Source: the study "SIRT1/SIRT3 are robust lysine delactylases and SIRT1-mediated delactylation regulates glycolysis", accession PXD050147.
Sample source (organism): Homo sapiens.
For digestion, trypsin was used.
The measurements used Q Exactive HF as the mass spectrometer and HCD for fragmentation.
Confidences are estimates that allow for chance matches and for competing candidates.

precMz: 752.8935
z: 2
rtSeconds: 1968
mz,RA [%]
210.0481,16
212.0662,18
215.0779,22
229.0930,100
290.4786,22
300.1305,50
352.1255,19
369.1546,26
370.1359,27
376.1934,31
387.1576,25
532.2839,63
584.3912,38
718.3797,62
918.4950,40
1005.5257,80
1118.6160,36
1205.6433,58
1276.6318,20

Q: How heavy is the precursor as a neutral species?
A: 1503.772 Da [(m/z − 1.00728) × 2].

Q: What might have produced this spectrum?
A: NNASLSK[+72.0211]SVGVSNR
Confidence: probable, 90%

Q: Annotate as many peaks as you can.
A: 212.0662 (b2-NH3); 229.0930 (b2); 300.1305 (b3); 369.1546 (b4-H2O); 370.1359 (b4-NH3); 376.1934 (y3); 387.1576 (b4); 532.2839 (y5); 718.3797 (y7); 918.4950 (y8); 1005.5257 (y9); 1118.6160 (y10); 1205.6433 (y11)

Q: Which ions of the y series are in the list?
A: y3, y5, y7, y8, y9, y10 and y11.

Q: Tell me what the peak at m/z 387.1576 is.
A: Ion b4 is the peak at m/z 387.1576: the first 4 residues (NNAS), charge 1+.

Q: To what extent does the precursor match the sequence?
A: theoretical_mz=752.8893; error=+5.5 ppm.